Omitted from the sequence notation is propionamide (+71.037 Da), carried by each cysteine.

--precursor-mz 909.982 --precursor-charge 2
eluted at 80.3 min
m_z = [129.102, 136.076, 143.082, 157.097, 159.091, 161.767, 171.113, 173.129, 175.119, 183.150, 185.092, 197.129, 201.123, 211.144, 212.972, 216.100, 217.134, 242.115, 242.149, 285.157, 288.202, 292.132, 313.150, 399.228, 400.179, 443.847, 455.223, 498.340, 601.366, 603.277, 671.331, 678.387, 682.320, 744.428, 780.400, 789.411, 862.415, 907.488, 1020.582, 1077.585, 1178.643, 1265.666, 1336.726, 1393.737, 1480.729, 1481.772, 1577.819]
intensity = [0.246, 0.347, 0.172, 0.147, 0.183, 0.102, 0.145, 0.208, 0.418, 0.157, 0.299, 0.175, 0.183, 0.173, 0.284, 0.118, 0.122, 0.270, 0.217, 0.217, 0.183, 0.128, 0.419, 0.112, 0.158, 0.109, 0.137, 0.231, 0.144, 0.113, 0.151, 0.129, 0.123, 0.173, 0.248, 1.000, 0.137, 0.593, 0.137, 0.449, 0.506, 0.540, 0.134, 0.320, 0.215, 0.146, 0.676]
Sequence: AAVPSGASTGIYE(+14.02)ALELR
Confidence in the match: very likely
Theoretical neutral mass: 1817.9523 Da
Bond coverage: 13 of 17
Precursor neutral mass: 1817.949 Da
Residues the ladder does not order: P4-S5, A14-E16
Annotation: 175.119 [y1], 288.202 [y2], 601.366 [y5], 744.428 [y6], 907.488 [y7], 1020.582 [y8], 1077.585 [y9], 1178.643 [y10], 1265.666 [y11], 1336.726 [y12], 1393.737 [y13], 1577.819 [y15], 789.411 [y15^2+], 143.082 [b2], 242.149 [b3], 780.400 [y15-H2O^2+], 157.097 [int PS-CO], 171.113 [int AV], 185.092 [int PS], 197.129 [int VP], 216.100 [int SGA], 242.115 [int PSG], 313.150 [int PSGA], 136.076 [imm(Y)]

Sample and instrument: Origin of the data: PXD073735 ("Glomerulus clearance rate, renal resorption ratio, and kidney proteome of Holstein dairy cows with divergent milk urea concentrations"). Species of origin: Bos taurus. Conditions of this sample: strain: German Holstein; material: kidney cortex and medulla; medium: total mixed ration, 15% crude protein. The peptides come from proteins digested with trypsin. Note that the instrument was Q Exactive HF.